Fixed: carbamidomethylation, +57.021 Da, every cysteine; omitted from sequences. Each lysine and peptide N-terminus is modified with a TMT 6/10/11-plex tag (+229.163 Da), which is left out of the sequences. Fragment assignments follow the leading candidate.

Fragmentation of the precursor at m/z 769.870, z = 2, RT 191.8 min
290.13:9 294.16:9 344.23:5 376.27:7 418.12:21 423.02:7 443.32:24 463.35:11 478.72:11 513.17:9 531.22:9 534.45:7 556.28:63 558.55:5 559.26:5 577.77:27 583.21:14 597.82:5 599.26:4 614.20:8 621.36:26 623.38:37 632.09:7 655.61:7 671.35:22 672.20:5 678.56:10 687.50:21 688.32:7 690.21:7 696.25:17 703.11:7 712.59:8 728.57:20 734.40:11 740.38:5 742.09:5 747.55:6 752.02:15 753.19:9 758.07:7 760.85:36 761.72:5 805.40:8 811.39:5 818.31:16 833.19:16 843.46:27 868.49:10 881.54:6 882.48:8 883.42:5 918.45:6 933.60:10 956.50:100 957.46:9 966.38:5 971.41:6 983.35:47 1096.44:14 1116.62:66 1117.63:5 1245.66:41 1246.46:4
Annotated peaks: y2 at 294.16 | y4 at 583.21 | y5 at 696.25 | y6 at 811.39 | y7 at 868.49 | y8 at 983.35 | y9 at 1096.44 | b1 at 344.23 | b2 at 443.32 | b3 at 556.28 | b4 at 671.35 | b6 at 843.46 | b7 at 956.50 | b8 at 1116.62 | b9 at 1245.66 | y8-NH3 at 966.38 | parent-H2O++ at 760.85 | b4 isotope at 672.20 | b7 isotope at 957.46 | b8 isotope at 1117.63 | b9 isotope at 1246.46
Ranking:
  NVIDGDLCEQF (prob. 0.99)
Molecular formula: C63[13C]4H104N15[15N]O23S; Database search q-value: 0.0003

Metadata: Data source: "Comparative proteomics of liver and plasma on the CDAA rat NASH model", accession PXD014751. Species of origin: Rattus norvegicus. Conditions of this sample: strain: Han Wistar (RjHan:WI); time: 12 weeks on diet; diet: CDAA and CSAA animals mixed in one TMT plex. Digestion of the proteins employed trypsin. Instrument = Orbitrap Fusion Lumos; fragmentation = CID. Fragment masses are of low resolution, good to about 0.5 m/z.